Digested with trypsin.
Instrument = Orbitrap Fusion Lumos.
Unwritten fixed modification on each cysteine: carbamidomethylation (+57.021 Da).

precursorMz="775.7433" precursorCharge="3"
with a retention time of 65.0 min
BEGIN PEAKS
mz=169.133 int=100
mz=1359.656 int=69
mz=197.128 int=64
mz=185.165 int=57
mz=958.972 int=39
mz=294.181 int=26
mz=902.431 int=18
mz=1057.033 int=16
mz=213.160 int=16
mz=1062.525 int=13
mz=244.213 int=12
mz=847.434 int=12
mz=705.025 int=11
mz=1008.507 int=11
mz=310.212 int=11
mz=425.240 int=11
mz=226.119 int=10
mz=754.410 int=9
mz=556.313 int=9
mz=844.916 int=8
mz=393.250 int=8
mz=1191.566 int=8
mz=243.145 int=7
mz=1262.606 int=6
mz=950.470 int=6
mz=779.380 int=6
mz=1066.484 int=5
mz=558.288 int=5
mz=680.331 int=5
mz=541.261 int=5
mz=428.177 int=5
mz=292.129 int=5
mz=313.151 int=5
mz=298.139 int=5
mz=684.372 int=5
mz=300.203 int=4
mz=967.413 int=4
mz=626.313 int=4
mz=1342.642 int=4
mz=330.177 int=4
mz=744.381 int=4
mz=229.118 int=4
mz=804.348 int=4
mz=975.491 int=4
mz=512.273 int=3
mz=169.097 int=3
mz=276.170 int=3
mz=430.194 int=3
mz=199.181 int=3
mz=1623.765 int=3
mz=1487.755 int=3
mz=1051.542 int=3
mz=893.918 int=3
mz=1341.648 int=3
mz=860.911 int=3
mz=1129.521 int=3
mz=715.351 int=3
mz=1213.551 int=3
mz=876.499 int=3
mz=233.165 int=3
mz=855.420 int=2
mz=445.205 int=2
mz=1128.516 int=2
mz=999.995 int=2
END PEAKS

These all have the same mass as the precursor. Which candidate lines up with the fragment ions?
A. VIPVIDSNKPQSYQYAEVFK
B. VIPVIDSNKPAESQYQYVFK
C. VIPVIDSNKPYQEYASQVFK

Choice B, VIPVIDSNKPAESQYQYVFK. Matched b and y ions by option: 15 for A, 21 for B and 15 for C.

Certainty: 0.99
Labelled peaks: 1359.656 [y11]; 197.128 [y3(2+)]; 185.165 [a2]; 958.972 [y16(2+)]; 294.181 [y2]; 902.431 [y15(2+)]; 1057.033 [y18(2+)]; 213.160 [b2]; 1062.525 [y8]; 847.434 [y6]; 705.025 [y18(3+)]; 1008.507 [y17(2+)]; 310.212 [b3]; 425.240 [internal-PVID]; 556.313 [y4]; 844.916 [y14(2+)]; 393.250 [y3]; 1191.566 [y9]; 243.145 [internal-NK]; 1262.606 [y10]; 680.331 [y11(2+)]; 292.129 [internal-QY]; 298.139 [internal-PAE]; 684.372 [y5]; 626.313 [internal-PVIDSN]; 1342.642 [y11-17]; 330.177 [internal-SNK]; 744.381 [y12(2+)]; 229.118 [internal-ID]; 975.491 [y7]; 512.273 [internal-PVIDS]; 169.097 [internal-PA]; 276.170 [y2-18]; 430.194 [internal-IDSN]; 1487.755 [y12]; 893.918 [y15-17(2+)]; 1341.648 [y11-18]; 445.205 [internal-DSNK]; 999.995 [y17-17(2+)]